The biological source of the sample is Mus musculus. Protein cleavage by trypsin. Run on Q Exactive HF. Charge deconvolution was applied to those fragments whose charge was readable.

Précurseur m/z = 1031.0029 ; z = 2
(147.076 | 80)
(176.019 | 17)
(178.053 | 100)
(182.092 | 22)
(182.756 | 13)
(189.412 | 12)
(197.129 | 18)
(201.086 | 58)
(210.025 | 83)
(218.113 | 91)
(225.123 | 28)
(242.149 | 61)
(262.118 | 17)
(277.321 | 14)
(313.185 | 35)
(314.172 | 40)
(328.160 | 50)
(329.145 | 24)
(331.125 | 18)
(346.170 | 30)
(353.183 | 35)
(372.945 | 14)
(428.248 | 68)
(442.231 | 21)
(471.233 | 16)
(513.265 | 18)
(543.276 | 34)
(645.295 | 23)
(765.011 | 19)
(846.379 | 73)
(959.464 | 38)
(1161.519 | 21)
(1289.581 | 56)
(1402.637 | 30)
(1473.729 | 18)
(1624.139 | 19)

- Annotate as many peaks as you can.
  y2 = 218.113, y1 = 147.076, b8 = 846.379, b4 = 428.248, internal-QI = 242.149, y2-17 = 201.086, b12 = 1289.581, y3-18 = 328.160, internal-IAE = 314.172, b9 = 959.464, internal-QIA = 313.185, b5 = 543.276, y3 = 346.170, y3-17 = 329.145, b12(2+) = 645.295, b11 = 1161.519, y4-17 = 442.231, internal-SDQ = 331.125, b9-18(2+) = 471.233

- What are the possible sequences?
  KLEGDSTDLSDQIAELQAQ (secure)

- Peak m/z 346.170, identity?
  The m/z 346.170 peak is y3, meaning the last 3 residues (QAQ), charge 1+.

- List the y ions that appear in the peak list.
  y1, y2 and y3.